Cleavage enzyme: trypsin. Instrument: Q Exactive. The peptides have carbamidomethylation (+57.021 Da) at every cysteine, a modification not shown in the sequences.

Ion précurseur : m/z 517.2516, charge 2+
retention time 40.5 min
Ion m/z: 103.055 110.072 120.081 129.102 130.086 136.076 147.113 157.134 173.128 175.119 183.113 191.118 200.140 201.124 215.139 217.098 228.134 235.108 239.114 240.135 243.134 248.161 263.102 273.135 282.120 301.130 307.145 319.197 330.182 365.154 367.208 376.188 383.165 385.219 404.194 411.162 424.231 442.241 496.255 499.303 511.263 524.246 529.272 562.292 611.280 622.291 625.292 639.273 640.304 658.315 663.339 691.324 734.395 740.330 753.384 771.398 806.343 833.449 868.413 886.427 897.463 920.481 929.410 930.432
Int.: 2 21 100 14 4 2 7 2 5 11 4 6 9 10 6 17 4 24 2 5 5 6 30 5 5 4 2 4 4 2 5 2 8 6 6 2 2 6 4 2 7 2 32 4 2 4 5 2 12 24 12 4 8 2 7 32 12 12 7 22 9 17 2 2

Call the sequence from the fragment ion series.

The precursor ion at m/z 517.2516 carries charge 2+, so its neutral mass is 1032.489 Da.

y fragments, read from the C-terminus, starting with one water and one proton (19.018):
y1 147.113: +128.095 = K
y2 248.161: +101.048 = T
y3 385.219: +137.058 = H
y4 442.241: +57.022 = G
y5 529.272: +87.031 = S
y6 658.315: +129.043 = E
y7 771.398: +113.083 = L/I
y8 886.427: +115.029 = D
Final y -> MH+: 147.07 = F

Starting from a proton (1.007), the b series reads from the N-terminus:
b2 263.102: +262.095 = a gap that could be D + F, or M + M
b3 376.188: +113.086 = L/I

Matched to FDLESGHTK, 1032.488 Da calc. These steps cannot tell L from I.

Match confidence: near certain, 99%
Peak labels:
110.07: immonium H
120.08: immonium F
129.10: y1-18
130.09: y1-17
147.11: y1
215.14: internal-LE-28
235.11: a2
239.11: internal-HT
243.13: internal-LE
248.16: y2
263.10: b2
282.12: internal-SGH
367.21: y3-18
376.19: b3
383.17: internal-SGHT
385.22: y3
411.16: internal-ESGH
424.23: y4-18
442.24: y4
511.26: y5-18
529.27: y5
640.30: y6-18
658.32: y6
753.38: y7-18
771.40: y7
868.41: y8-18
886.43: y8
Apparently also in the isolation window: ISGLTSQATR (2+), giving y1 175.12, b2 201.12, y5 562.29, y6 663.34, y8 833.45, y9 920.48